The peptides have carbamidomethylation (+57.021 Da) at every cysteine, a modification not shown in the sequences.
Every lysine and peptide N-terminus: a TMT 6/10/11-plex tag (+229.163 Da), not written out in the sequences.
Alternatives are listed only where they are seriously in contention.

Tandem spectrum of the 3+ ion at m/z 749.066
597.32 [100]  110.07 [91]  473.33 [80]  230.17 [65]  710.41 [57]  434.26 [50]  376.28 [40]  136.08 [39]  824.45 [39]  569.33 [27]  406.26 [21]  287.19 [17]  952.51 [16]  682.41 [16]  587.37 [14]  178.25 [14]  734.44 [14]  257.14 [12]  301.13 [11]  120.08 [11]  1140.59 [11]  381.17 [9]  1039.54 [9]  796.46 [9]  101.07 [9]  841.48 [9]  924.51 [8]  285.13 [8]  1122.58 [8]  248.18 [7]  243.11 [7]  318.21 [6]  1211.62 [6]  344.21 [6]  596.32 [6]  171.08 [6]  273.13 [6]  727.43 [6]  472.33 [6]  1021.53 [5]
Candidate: GFYLNQSTAYHFNPK (confident, 99%)
Modified residues: only the fixed ones
Monoisotopic mass: 2244.1733 Da
Bond coverage: 13 of 14
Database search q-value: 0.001
Protein: Clustered mitochondria protein homolog (CLUH, O75153)
Location: 257-271
Taxon: Homo sapiens
Peak assignments:
597.32 [100] [b3]  110.07 [91] [Imm-H]  473.33 [80] [y2]  230.17 [65] [tag ion]  710.41 [57] [b4]  434.26 [50] [b2]  376.28 [40] [y1]  136.08 [39] [Imm-Y]  824.45 [39] [b5]  569.33 [27] [a3]  406.26 [21] [a2]  287.19 [17] [b1]  952.51 [16] [b6]  682.41 [16] [a4]  587.37 [14] [y3]  178.25 [14] [none]  734.44 [14] [y4]  257.14 [12] [internal HF-CO]  301.13 [11] [internal YH]  120.08 [11] [Imm-F]  1140.59 [11] [b8]  381.17 [9] [none]  1039.54 [9] [b7]  796.46 [9] [a5]  101.07 [9] [Imm-Q]  841.48 [9] [none]  924.51 [8] [a6]  285.13 [8] [internal HF]  1122.58 [8] [b8-H2O]  248.18 [7] [none]  243.11 [7] [internal NQ]  318.21 [6] [none]  1211.62 [6] [b9]  344.21 [6] [none]  596.32 [6] [none]  171.08 [6] [none]  273.13 [6] [internal YH-CO]  727.43 [6] [none]  472.33 [6] [none]  1021.53 [5] [b7-H2O]

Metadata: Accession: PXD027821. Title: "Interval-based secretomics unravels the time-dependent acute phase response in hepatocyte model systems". The specimen is from Homo sapiens. Sample conditions: material: secretome (cell culture supernatant). Cleavage enzyme: trypsin. Instrument used: Q Exactive.